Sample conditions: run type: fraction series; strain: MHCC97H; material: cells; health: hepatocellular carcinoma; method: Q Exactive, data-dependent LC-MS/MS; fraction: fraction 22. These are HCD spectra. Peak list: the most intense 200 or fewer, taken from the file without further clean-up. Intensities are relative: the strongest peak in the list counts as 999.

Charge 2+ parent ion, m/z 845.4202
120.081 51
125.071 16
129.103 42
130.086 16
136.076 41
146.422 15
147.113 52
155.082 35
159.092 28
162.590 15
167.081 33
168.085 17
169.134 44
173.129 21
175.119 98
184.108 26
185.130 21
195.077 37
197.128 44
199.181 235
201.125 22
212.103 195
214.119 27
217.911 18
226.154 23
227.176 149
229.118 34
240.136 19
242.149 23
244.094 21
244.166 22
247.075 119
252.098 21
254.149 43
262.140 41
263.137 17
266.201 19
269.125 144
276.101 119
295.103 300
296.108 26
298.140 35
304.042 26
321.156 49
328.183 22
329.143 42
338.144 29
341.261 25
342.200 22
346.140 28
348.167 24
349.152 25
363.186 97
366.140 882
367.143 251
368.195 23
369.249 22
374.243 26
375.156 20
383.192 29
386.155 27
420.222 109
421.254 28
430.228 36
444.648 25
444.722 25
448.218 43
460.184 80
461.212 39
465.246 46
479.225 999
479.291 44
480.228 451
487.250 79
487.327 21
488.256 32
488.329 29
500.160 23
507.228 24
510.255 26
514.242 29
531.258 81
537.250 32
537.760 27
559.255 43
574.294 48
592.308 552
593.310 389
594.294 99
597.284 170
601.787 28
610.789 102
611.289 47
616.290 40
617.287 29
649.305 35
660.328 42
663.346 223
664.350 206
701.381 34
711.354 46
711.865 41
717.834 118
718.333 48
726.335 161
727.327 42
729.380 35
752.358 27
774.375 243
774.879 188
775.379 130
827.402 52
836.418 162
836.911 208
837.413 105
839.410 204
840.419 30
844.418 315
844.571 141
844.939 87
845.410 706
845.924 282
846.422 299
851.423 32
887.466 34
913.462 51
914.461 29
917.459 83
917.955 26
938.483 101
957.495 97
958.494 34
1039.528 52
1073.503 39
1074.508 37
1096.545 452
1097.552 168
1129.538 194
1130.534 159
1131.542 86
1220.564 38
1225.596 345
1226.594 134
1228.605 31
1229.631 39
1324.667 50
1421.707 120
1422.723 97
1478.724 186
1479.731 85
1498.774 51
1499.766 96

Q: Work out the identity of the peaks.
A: y10 1096.545, y11 1225.596, parent-NH3++ 836.911, y7 839.410, b2 212.103, y14 1478.724, y5 597.284, y10 isotope 1097.552, parent-H2O++ 836.418, y6 726.335, b3 269.125, y11 isotope 1226.594, y13 1421.707, parent-NH3++ isotope 837.413, y8 938.483, b6 594.294, y3 363.186, y14 isotope 1479.731, y1 147.113, y9 1039.528, F immonium 120.081, y12 1324.667, b5 465.246, y13++ 711.354, b5-NH3 448.218, internal-GPV 254.149, y1-H2O 129.103, y2 262.140, b2-NH3 195.077, b9 851.423, y7 isotope 840.419, internal-GPVE 383.192, b8 752.358, y4 510.255, a2 184.108, b4-NH3 349.152, b4-H2O 348.167, internal-NGPV 368.195, internal-VIE 342.200, b3-NH3 252.098, y1-NH3 130.086

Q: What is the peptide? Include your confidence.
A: PNGPVEGTVIESFTDK
Estimated probability: 0.99

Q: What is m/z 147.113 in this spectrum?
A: The identity of the m/z 147.113 peak is y1: the last residue (K), charge 1+.

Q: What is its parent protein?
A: Translation initiation factor IF-2, mitochondrial (MTIF2, P46199), residues 351 to 366.